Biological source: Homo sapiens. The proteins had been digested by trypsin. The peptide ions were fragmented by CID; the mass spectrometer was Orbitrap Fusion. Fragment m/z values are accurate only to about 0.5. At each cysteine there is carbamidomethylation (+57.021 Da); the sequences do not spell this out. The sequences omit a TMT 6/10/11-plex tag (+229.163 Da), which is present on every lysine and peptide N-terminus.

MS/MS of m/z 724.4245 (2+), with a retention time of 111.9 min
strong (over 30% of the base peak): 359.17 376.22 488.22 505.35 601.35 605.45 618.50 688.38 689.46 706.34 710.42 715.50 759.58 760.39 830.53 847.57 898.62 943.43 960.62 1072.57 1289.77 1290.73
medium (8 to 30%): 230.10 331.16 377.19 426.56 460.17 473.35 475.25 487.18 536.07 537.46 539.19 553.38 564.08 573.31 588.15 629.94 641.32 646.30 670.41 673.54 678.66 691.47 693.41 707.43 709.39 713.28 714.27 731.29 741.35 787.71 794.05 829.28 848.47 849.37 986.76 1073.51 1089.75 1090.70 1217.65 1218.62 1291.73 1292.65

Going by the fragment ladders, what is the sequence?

Precursor at m/z 724.4245 and 2+, hence neutral mass 1446.834 Da.

y ions, from the C-terminus, starting at water plus a proton (19.018):
y1 376.22: +357.20 = K(+229.16)
y2 505.35: +129.13 = E
y3 618.50: +113.15 = L/I
y4 689.46: +70.96 = A
y6 847.57: +158.11 = a gap consistent with A + S, or G + T
y7 960.62: +113.05 = L/I
y8 1089.75: +129.13 = E
From the last y ion up to MH+: 358.09 = E with the terminal +229.16

Start at 1.007 (a proton) and follow the b series from the N-terminus:
b1 359.17: +358.16 = E with the terminal +229.16
b2 488.22: +129.05 = E
b3 601.35: +113.13 = L/I
b4 688.38: +87.03 = S
b5 759.58: +71.20 = A
b6 830.53: +70.95 = A
b7 943.43: +112.90 = L/I
b8 1072.57: +129.14 = E
Delta (MH+ - H2O - last b): 357.26 = K(+229.16)

With a calculated mass of 1446.834 Da, EELSAALEK is the matched peptide. The mass differences alone cannot distinguish L from I.

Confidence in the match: 99%
Identified fragments: a1 = 331.16, b1 = 359.17, y1 = 376.22, y1 isotope = 377.19, a2 = 460.17, b2 = 488.22, y2 = 505.35, a3 = 573.31, b3 = 601.35, y3 = 618.50, b4-H2O = 670.41, b4 = 688.38, y4 = 689.46, precursor-H2O 2+ = 715.50, b5-H2O = 741.35, b5 = 759.58, b6 = 830.53, y6 = 847.57, y6 isotope = 848.47, b7 = 943.43, y7 = 960.62, b8 = 1072.57, b8 isotope = 1073.51, y8 = 1089.75, y8 isotope = 1090.70